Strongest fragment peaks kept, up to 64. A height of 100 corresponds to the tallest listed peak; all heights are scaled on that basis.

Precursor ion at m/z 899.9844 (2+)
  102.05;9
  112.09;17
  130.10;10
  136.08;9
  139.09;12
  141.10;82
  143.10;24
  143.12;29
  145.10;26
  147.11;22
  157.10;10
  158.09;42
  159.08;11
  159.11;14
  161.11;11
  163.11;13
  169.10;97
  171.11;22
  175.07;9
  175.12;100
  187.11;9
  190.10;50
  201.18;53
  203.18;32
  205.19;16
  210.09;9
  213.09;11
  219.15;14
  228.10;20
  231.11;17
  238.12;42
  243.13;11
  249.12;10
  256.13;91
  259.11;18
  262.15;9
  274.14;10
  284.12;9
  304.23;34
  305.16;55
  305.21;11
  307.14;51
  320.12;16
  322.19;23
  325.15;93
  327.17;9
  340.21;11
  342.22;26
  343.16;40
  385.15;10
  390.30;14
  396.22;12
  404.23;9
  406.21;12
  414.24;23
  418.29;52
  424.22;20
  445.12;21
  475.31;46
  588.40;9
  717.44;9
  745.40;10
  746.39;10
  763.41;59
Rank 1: [+304.2054]-LGLEFGDPASSVFR 99%
PTMs: an iTRAQ 8-plex tag on the N-terminus | Calculated mass: 1797.9568 Da | Explained intensity: 41% | Bonds covered: 7 of 13 | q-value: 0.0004 | Protein match: 2',5'-phosphodiesterase 12 (Pde12, Q6AXQ5) | Observed mass: 1797.954 Da | Residues the ladder does not order: F5-D7, P8-V12
Fragment annotation: y1 (175.12), int PAS (256.13), y7 (763.41), y2-NH3 (305.16), b1 (418.29), b2 (475.31), int PAS-H2O (238.12), y1-NH3 (158.09), int PASS (343.16), y2 (322.19), immonium R-NH3 (112.09), int FGD (320.12), a1 (390.30), whole tag (305.21), y7-H2O (745.40), int SSV (274.14), y7-NH3 (746.39), b3 (588.40), immonium E (102.05), b4 (717.44), y3-NH3 (404.23), int DPA (284.12)

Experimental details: The sample comes from Rattus rattus. Sample details: material: INS-1E insulinoma cells; strain: INS-1E. Cleavage enzyme: trypsin. The fragmentation method was HCD, and the measurements were made on LTQ Orbitrap Velos.